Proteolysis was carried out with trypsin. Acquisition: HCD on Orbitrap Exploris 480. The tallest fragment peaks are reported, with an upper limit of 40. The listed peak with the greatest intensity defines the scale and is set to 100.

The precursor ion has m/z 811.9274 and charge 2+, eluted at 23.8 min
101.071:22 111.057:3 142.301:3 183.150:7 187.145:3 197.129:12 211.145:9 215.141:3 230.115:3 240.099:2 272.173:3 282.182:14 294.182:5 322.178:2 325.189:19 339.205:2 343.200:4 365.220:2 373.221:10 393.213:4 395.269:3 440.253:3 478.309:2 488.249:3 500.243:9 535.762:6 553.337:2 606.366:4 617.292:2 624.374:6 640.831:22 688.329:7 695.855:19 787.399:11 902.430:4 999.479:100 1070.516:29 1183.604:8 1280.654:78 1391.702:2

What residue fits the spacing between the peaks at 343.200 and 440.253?
Gap 97.053: proline (P), residue mass 97.053.

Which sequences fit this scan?
LTQPLAPDVAEDTPR [0.99]

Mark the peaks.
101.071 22 immonium Q
111.057 3 n/a
142.301 3 n/a
183.150 7 PL-CO internal
187.145 3 a2
197.129 12 b2-H2O
211.145 9 PL internal
215.141 3 b2
230.115 3 TQ internal
240.099 2 n/a
272.173 3 y2
282.182 14 PLA internal
294.182 5 n/a
322.178 2 n/a
325.189 19 b3-H2O
339.205 2 QPL internal
343.200 4 b3
365.220 2 n/a
373.221 10 y3
393.213 4 n/a
395.269 3 n/a
440.253 3 b4
478.309 2 n/a
488.249 3 y4
500.243 9 y9^2
535.762 6 y10^2
553.337 2 b5
606.366 4 b6-H2O
617.292 2 y5
624.374 6 b6
640.831 22 y12^2
688.329 7 y6
695.855 19 y13-H2O^2
787.399 11 y7
902.430 4 y8
999.479 100 y9
1070.516 29 y10
1183.604 8 y11
1280.654 78 y12
1391.702 2 n/a

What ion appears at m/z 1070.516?
The peak at m/z 1070.516 is the ion y10, which here means the last 10 residues (APDVAEDTPR), charge 1+.

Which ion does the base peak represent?
m/z: 999.479 | Ion: y9 | Description: the last 9 residues (PDVAEDTPR), charge 1+